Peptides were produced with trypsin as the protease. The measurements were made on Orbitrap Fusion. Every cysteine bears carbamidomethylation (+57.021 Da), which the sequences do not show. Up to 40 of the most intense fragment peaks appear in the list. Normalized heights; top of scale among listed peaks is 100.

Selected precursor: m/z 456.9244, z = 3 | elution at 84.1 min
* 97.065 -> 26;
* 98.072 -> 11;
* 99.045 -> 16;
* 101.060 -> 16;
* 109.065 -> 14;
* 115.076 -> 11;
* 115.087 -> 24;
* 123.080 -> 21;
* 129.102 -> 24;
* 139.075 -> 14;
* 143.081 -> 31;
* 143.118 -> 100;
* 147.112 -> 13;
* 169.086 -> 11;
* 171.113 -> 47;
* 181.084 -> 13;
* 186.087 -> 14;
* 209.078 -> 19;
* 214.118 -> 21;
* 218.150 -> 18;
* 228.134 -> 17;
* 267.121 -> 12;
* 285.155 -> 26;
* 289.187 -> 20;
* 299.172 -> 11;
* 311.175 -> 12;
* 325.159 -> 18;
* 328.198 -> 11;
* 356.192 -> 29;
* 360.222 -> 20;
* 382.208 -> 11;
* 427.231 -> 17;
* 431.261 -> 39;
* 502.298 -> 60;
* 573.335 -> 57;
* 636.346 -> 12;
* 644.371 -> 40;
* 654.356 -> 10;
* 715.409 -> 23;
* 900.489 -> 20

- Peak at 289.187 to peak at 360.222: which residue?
  Here the gap is 71.035, a match for alanine (A) with its residue mass of 71.037.

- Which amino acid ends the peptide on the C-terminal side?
  K = lysine.

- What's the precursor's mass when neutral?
  1367.751 Da, found by subtracting 1.00728 from the m/z and multiplying the difference by 3.

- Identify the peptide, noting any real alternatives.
  GLAGVAGGAAAAAAAAAK
Confidence: 0.99

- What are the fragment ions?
  115.087 int. AA-CO; 129.102 y1-H2O; 143.081 int. AA; 143.118 a2; 147.112 y1; 171.113 b2; 186.087 int. AGG; 214.118 int. AAA; 218.150 y2; 228.134 int. AGV; 285.155 int. GVAG; 289.187 y3; 299.172 b4; 360.222 y4; 431.261 y5; 502.298 y6; 573.335 y7; 636.346 b9-H2O; 644.371 y8; 654.356 b9; 715.409 y9; 900.489 y12

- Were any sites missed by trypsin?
  Count: 0.

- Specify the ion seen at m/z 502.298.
  Identity of m/z 502.298: y6 - the last 6 residues (AAAAAK), charge 1+.

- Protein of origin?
  Uncharacterized protein (CHLRE_08g380201v5, A0A2K3DHZ1), residues 374 to 391.